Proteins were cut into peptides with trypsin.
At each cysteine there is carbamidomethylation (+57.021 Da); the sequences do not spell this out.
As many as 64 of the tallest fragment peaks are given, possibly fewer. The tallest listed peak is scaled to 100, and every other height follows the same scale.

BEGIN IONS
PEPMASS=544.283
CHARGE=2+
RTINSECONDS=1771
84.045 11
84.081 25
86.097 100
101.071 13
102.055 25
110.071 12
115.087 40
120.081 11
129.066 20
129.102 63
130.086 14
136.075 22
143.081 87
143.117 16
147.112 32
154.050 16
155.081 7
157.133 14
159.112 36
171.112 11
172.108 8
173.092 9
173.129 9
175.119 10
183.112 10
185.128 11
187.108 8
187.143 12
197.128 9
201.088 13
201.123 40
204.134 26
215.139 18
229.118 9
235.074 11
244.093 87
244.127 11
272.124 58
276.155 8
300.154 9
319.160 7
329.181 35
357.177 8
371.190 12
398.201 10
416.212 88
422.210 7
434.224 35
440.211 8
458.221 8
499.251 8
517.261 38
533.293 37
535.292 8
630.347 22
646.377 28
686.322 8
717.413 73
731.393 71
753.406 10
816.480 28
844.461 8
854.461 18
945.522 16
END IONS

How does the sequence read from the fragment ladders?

Precursor: m/z 544.283; charge: 2+; neutral mass: 1086.551 Da.

y series, C-terminal residue first, counted from water plus a proton (19.018):
y1 147.112: +128.094 = K
y2 204.134: +57.022 = G
y3 319.160: +115.026 = D
y4 416.212: +97.052 = P
y5 517.261: +101.049 = T
y6 630.347: +113.086 = L/I
y7 731.393: +101.046 = T
Gap from the last y ion to MH+: 356.17 = an open gap

Stepping through the b ions from the N-terminus, beginning from a proton (1.007):
b 129.066: +128.059 = perhaps Q, or A + G (order unknown)
b 244.093: +115.027 = D
b 357.177: +113.084 = L/I
b 458.221: +101.044 = T

Together the steps give [128.059 Da]DLTLTPDGK, with each open stretch written as its mass. Leu and Ile weigh the same, so both are written L.

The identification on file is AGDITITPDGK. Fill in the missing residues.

- AG: calculated 128.059, observed 128.059
The peptide's calculated mass is 1086.556 Da.

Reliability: 99%
Marked peaks:
147.112	y1
204.134	y2
319.160	y3
416.212	y4
517.261	y5
630.347	y6
731.393	y7
129.066	b2
244.093	b3
357.177	b4
458.221	b5
129.102	y1-18
130.086	y1-17
187.108	y2-17
398.201	y4-18
499.251	y5-18
440.211	b5-18
101.071	a2
329.181	a4
84.081	immonium K-17
86.097	immonium L/I
Probable second peptide in the scan: AAEVALVGTEK [z=2] - b2 143.081, b3 272.124, y2 276.155, b4 371.190, y4 434.224, y5 533.293, y6 646.377, y7 717.413, y8 816.480, y9 945.522